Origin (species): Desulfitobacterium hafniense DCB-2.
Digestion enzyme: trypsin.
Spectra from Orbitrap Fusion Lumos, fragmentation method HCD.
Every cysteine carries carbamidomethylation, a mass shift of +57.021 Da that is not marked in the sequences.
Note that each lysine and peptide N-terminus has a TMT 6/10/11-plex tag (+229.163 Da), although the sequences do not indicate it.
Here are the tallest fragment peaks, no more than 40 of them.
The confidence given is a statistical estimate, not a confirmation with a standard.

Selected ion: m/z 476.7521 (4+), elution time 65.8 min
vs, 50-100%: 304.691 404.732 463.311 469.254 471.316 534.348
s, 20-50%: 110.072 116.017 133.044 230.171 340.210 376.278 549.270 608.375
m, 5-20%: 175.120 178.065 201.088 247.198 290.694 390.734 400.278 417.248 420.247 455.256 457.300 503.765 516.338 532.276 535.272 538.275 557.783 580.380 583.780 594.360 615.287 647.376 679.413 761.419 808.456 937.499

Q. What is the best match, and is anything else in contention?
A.
* GIAHAEECCLASK (0.99)

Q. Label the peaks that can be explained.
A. y1 at 376.278, y2 at 463.311, y3 at 534.348, b2 at 400.278, b3 at 471.316, b4 at 608.375, b4 2+ at 304.691, b5 at 679.413, b5 2+ at 340.210, b6 at 808.456, b6 2+ at 404.732, b7 at 937.499, b7 2+ at 469.254, b8 2+ at 549.270, y3-H2O at 516.338, a4 at 580.380, int AE at 201.088, imm(H) at 110.072, imm(C(cam)) at 133.044, intact tag at 230.171

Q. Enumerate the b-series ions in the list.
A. b2, b3, b4, b5, b6, b7 and b8.

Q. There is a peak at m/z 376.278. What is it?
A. The peak at m/z 376.278 is y1: the last residue (K), charge 1+.